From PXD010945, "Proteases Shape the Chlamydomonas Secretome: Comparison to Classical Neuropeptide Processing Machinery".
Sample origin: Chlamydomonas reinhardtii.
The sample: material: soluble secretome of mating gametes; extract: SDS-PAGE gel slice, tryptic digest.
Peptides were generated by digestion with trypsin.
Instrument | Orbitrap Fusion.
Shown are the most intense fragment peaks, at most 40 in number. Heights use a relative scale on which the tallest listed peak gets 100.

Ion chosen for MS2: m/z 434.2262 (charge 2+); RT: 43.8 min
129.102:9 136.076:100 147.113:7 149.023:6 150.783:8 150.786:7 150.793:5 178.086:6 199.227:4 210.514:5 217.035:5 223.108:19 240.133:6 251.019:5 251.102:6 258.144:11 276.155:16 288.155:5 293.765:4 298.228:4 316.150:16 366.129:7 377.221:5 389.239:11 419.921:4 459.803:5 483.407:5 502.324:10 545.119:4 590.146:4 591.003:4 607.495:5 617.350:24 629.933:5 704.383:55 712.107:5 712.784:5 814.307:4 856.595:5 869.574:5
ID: YSDLIEK
Probability correct: 99%
Modified residues: none
Elemental formula: C39H62N8O14
Calculated monoisotopic mass: 866.4385 Da
Matched intensity: 68%
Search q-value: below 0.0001
Observed mass: 866.438 Da
Assigned peaks: 136.076 -> imm. Y, 704.383 -> y6, 617.350 -> y5, 223.108 -> a2, 276.155 -> y2, 316.150 -> internal SDL, 389.239 -> y3, 258.144 -> y2-H2O, 502.324 -> y4, 129.102 -> y1-H2O, 147.113 -> y1, 366.129 -> b3, 251.102 -> b2